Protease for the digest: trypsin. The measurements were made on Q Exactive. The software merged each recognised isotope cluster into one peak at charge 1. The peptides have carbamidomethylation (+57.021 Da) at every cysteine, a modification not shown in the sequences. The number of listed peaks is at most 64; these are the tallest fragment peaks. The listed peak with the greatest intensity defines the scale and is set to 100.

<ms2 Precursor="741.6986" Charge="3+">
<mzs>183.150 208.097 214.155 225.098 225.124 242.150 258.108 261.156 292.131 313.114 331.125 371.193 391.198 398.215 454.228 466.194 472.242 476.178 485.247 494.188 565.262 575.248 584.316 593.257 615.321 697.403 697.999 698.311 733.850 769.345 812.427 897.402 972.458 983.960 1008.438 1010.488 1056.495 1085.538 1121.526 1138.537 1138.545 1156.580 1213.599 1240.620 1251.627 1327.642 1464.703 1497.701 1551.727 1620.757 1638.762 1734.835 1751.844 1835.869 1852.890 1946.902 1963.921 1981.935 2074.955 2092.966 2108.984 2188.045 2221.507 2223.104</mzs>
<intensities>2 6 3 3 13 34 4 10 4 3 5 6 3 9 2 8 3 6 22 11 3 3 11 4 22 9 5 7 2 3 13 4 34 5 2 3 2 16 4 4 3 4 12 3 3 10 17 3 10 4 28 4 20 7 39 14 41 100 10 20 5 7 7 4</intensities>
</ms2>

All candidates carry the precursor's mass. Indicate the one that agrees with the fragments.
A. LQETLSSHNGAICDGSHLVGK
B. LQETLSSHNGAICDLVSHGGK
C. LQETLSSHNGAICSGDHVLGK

B: LQETLSSHNGAICDLVSHGGK. b and y ions with a match: 19 for A, 23 for B and 18 for C.

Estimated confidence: secure
Assigned peaks:
m/z 261.156: y3 +GGK
m/z 398.215: y4 +H
m/z 485.247: y5 +S
m/z 584.316: y6 +V
m/z 697.403: y7 +L
m/z 812.427: y8 +D
m/z 972.458: y9 +C
m/z 1085.538: y10 +I
m/z 1156.580: y11 +A
m/z 1213.599: y12 +G
m/z 1327.642: y13 +N
m/z 1464.703: y14 +H
m/z 1551.727: y15 +S
m/z 1638.762: y16 +S
m/z 1751.844: y17 +L
m/z 1852.890: y18 +T
m/z 1981.935: y19 +E
m/z 242.150: b2 +LQ
m/z 371.193: b3 +E
m/z 472.242: b4 +T
m/z 1010.488: b9
m/z 1138.545: b11 +GA
m/z 1251.627: b12 +I
m/z 1620.757: y16-H2O
m/z 1734.835: y17-NH3
m/z 1835.869: y18-NH3
m/z 1963.921: y19-H2O
m/z 2092.966: y20-NH3
m/z 225.124: b2-NH3
m/z 454.228: b4-H2O
m/z 1121.526: b11-NH3
m/z 214.155: a2
m/z 225.098: SH internal
m/z 258.108: QE internal